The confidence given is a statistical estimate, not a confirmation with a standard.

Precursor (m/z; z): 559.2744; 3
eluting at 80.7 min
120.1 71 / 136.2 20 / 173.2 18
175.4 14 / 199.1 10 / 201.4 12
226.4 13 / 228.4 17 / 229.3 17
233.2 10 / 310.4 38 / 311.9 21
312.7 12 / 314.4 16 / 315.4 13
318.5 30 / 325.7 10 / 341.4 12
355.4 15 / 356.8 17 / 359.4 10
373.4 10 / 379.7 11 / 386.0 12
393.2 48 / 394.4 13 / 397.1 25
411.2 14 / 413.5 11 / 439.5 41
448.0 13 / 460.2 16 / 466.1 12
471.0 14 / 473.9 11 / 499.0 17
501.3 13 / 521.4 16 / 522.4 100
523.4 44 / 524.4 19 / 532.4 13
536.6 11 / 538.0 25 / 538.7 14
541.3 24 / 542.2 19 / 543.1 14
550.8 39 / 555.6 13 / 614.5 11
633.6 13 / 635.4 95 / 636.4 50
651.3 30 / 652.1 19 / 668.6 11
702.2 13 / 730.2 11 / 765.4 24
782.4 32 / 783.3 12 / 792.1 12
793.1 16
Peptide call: DGHIDINEFLEAFR, probability 99%
Modified residues: none | Elemental formula: C75H110N20O24 | Error: +0.7 ppm | Matched intensity: 38% | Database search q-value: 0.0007
Assigned peaks:
120.1 71 = F immonium / 136.2 20 = ? / 173.2 18 = ?
175.4 14 = ? / 199.1 10 = ? / 201.4 12 = ?
226.4 13 = ? / 228.4 17 = ? / 229.3 17 = ?
233.2 10 = ? / 310.4 38 = ? / 311.9 21 = ?
312.7 12 = ? / 314.4 16 = ? / 315.4 13 = ?
318.5 30 = ? / 325.7 10 = ? / 341.4 12 = ?
355.4 15 = ? / 356.8 17 = ? / 359.4 10 = ?
373.4 10 = ? / 379.7 11 = ? / 386.0 12 = ?
393.2 48 = y_3 / 394.4 13 = y_3+i / 397.1 25 = ?
411.2 14 = ? / 413.5 11 = ? / 439.5 41 = ?
448.0 13 = ? / 460.2 16 = ? / 466.1 12 = ?
471.0 14 = ? / 473.9 11 = ? / 499.0 17 = ?
501.3 13 = ? / 521.4 16 = ? / 522.4 100 = y_4
523.4 44 = y_4+i / 524.4 19 = ? / 532.4 13 = ?
536.6 11 = ? / 538.0 25 = ? / 538.7 14 = ?
541.3 24 = ? / 542.2 19 = ? / 543.1 14 = ?
550.8 39 = ? / 555.6 13 = ? / 614.5 11 = ?
633.6 13 = ? / 635.4 95 = y_5 / 636.4 50 = y_5+i
651.3 30 = b_6 / 652.1 19 = ? / 668.6 11 = ?
702.2 13 = ? / 730.2 11 = ? / 765.4 24 = b_7
782.4 32 = y_6 / 783.3 12 = y_6+i / 792.1 12 = ?
793.1 16 = ?

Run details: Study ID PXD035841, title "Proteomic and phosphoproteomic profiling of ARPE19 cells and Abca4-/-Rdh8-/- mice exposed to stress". The study's record names Homo sapiens and Mus musculus. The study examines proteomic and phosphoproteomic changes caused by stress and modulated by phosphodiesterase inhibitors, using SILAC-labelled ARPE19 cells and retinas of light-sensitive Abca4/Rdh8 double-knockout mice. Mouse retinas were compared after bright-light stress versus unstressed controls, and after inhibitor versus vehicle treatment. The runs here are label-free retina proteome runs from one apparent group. The sample: genotype: Abca4-/-Rdh8-/- double knockout; material: retina. Digestion protease: trypsin. Fragmentation by HCD; spectra measured on Orbitrap Fusion Lumos. Fragment masses are of low resolution, good to about 0.5 m/z.